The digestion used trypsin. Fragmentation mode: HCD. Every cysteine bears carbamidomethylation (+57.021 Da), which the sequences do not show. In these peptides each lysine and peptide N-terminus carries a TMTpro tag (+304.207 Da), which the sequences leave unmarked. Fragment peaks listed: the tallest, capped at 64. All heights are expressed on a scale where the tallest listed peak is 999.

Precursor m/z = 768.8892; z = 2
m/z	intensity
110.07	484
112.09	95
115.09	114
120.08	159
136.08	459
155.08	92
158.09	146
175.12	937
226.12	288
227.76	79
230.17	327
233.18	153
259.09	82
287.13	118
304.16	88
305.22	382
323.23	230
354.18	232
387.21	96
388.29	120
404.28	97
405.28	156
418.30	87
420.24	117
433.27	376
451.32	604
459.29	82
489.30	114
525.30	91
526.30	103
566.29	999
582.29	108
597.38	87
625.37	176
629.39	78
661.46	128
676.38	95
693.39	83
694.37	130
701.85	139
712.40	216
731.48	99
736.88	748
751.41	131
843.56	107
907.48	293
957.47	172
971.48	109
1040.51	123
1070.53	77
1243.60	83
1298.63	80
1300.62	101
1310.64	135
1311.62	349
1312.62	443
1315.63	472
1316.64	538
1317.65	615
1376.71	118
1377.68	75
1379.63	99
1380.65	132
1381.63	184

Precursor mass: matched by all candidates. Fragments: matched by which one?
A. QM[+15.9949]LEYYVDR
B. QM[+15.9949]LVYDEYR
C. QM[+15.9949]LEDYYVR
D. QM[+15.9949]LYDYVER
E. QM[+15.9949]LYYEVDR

Answer: D

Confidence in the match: very strong, 99%
Peaks accounted for: {"112.09": "imm. R-NH3", "136.08": "imm. Y", "158.09": "y1-NH3", "175.12": "y1", "287.13": "y2-NH3", "304.16": "y2", "305.22": "cleaved tag", "405.28": "a1", "433.27": "b1", "566.29": "y4", "629.39": "b3-CH4SO", "693.39": "b3", "907.48": "b5-CH4SO", "957.47": "y7", "971.48": "b5", "1040.51": "y8-CH4SO"}